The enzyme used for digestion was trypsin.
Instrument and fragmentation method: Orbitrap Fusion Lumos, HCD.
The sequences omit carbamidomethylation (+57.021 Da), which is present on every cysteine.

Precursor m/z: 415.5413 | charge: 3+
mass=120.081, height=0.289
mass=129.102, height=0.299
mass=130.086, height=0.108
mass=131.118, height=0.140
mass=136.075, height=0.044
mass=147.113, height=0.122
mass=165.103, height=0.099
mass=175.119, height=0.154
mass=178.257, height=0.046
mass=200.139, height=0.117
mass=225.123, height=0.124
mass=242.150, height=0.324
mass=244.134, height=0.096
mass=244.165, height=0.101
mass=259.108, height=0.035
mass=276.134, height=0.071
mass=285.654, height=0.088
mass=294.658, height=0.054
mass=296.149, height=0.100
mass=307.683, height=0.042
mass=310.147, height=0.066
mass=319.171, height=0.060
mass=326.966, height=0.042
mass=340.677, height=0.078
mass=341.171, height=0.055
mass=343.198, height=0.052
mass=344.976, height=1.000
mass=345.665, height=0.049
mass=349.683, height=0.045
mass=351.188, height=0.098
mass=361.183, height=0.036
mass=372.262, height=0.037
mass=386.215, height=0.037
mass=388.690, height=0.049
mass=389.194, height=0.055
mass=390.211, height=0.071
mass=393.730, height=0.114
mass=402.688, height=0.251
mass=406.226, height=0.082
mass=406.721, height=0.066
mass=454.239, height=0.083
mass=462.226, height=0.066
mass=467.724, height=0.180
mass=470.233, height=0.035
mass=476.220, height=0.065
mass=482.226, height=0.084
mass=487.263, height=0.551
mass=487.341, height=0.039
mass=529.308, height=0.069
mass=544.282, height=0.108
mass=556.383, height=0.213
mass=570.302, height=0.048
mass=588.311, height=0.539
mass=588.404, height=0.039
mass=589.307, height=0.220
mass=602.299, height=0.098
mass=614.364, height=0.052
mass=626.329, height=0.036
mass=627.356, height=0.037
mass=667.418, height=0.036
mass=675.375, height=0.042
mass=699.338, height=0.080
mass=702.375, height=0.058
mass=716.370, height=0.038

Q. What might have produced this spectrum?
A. RGHMHANFFK
How sure: very high

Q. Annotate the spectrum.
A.
120.081,imm. F
129.102,y1-H2O
130.086,y1-NH3
147.113,y1
310.147,b5²⁺
345.665,b6²⁺
351.188,b3
402.688,b7²⁺
476.220,b8²⁺
482.226,b4
626.329,y5